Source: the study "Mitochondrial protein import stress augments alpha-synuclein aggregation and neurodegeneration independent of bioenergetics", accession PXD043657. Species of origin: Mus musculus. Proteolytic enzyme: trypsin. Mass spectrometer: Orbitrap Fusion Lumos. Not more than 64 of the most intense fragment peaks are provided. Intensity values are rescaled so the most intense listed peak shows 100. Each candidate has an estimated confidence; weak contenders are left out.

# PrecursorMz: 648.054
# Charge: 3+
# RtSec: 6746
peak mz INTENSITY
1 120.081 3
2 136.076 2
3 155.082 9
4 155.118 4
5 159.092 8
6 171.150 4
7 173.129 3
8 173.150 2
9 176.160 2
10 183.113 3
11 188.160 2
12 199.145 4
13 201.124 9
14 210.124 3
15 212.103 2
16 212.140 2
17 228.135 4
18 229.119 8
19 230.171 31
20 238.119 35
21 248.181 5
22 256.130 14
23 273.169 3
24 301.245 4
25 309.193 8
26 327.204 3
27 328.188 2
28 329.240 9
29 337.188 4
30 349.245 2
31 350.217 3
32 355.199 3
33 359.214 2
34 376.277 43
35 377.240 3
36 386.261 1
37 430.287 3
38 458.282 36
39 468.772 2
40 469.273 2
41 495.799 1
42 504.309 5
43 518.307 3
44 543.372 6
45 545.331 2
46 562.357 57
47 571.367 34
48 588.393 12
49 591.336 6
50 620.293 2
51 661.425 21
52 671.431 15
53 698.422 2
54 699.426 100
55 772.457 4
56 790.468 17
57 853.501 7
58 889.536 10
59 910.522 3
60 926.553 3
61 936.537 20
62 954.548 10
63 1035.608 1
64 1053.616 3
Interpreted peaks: [(155.082, "int PG"), (159.092, "imm W"), (171.150, "int VV-CO"), (173.129, "int TV-CO"), (183.113, "int TV-H2O"), (199.145, "int VV"), (201.124, "int TV"), (229.119, "int VE"), (230.171, "whole tag"), (238.119, "int PGT-H2O"), (256.130, "int PGT"), (273.169, "y2-NH3 2+"), (301.245, "a1"), (328.188, "int VVE"), (329.240, "b1"), (355.199, "int PGTV"), (376.277, "y1"), (430.287, "a2"), (458.282, "b2"), (543.372, "a3"), (545.331, "y7 2+"), (562.357, "y2"), (571.367, "b3"), (661.425, "y3"), (671.431, "a4"), (699.426, "b4"), (772.457, "y4-H2O"), (790.468, "y4"), (853.501, "b6"), (889.536, "y5"), (926.553, "a7"), (936.537, "b7-H2O"), (954.548, "b7"), (1035.608, "b8-H2O"), (1053.616, "b8")]
Proposed peptides:
  [TMT6plex]-VELQPGTVVEVWK[TMT6plex] (confidence 0.99)
PTMs: a TMT 6/10/11-plex tag on the N-terminus and a TMT 6/10/11-plex tag on K13
Chemical formula: C85[13C]8H150N18[15N]2O24
Intensity explained: 85%
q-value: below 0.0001
Protein match: Beta-hexosaminidase subunit beta (Hexb, P20060)
Protein positions: 392-404
Species: Mus musculus
Residues whose order the peaks leave open: P5-G6